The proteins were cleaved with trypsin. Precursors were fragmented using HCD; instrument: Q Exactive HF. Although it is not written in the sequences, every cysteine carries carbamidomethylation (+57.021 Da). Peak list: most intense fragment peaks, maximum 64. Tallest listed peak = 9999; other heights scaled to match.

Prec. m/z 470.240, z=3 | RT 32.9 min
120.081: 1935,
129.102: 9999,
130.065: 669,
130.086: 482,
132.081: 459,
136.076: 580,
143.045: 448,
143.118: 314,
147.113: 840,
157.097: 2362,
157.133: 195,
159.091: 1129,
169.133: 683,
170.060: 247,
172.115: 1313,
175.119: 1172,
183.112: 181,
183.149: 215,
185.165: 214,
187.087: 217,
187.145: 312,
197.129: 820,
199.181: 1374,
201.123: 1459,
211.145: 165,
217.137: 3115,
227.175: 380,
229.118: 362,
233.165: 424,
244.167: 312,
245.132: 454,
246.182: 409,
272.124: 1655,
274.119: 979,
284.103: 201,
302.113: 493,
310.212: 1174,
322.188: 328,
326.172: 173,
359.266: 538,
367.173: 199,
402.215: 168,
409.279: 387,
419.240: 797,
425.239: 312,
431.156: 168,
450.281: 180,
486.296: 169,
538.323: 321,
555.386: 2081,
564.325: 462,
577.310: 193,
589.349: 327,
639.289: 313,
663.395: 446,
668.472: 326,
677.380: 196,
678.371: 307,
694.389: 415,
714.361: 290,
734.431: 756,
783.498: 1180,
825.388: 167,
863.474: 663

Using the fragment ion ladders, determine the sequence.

The precursor's neutral mass is 1407.698 Da, given m/z 470.240 and charge 3+.

y ions, from the C-terminus, starting at water plus a proton (19.018):
y1 175.119: +156.101 = R
y2 322.188: +147.069 = F
y3 450.281: +128.093 = K
y4 564.325: +114.044 = N
y5 663.395: +99.070 = V
y6 734.431: +71.036 = A
y7 863.474: +129.043 = E
End of the y ladder to MH+: 545.23 = a gap, not read here

So far the sequence reads [gap 545.23]EAVNKFR, with masses in place of the unread parts.

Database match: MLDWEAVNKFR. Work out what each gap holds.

The gap of 545.23 is MLDW, calculated 545.231.
Its calculated mass is 1407.697 Da, and the precursor gives 1407.698.

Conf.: firm
Annotated peaks:
ion	m/z
F immonium	120.081
W immonium	159.091
y_1	175.119
a_2	217.137
b_2	245.132
y_2	322.188
DWE internal	431.156
y_3	450.281
y_4	564.325
y_5	663.395
y_6	734.431
y_7	863.474
Probably co-isolated: GVDIPVLVK (2+, m/z 470.30): y_1 147.113, b_2 157.097, y_2 246.182, b_3 272.124, y_3 359.266, y_5 555.386, y_6 668.472, y_7 783.498